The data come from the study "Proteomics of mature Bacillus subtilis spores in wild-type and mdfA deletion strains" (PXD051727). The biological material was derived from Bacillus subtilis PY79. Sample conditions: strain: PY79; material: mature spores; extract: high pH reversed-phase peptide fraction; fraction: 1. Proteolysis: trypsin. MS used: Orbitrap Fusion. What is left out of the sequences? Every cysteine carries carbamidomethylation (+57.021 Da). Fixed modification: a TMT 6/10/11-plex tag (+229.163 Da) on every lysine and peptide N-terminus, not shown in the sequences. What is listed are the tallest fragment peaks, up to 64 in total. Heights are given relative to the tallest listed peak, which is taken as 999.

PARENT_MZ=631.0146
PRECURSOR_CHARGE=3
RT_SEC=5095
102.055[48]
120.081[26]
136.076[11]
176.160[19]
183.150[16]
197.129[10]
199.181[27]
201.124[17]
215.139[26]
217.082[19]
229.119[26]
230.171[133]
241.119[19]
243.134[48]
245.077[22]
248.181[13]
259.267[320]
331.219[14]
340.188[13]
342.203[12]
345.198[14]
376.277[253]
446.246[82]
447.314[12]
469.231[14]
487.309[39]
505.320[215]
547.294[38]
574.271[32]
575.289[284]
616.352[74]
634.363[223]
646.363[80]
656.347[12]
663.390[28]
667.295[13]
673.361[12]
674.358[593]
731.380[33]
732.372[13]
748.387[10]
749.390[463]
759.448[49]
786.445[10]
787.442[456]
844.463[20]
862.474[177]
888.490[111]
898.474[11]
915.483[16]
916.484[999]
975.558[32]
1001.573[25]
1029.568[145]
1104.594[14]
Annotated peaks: 376.277: y1 | 505.320: y2 | 634.363: y3 | 749.390: y4 | 862.474: y5 | 975.558: y6 | 1104.594: y7 | 331.219: b1 | 446.246: b2 | 575.289: b3 | 674.358: b4 | 787.442: b5 | 916.484: b6 | 1029.568: b7 | 487.309: y2-H2O | 616.352: y3-H2O | 731.380: y4-H2O | 844.463: y5-H2O | 656.347: b4-H2O | 898.474: b6-H2O | 547.294: a3 | 646.363: a4 | 759.448: a5 | 888.490: a6 | 1001.573: a7 | 201.124: internal EV-CO | 215.139: internal LE-CO | 217.082: internal DE-CO | 229.119: internal EV | 243.134: internal LE | 245.077: internal DE | 342.203: internal EVL | 102.055: imm. E | 230.171: intact tag
Candidate peptides:
* TDEVLEIIDEEK | 0.99
Mods: only the fixed ones | Theoretical neutral mass: 1890.0239 Da | Explained intensity: 88% | Species: Bacillus subtilis | Neutral mass: 1890.022 Da | Residues whose order the peaks leave open: none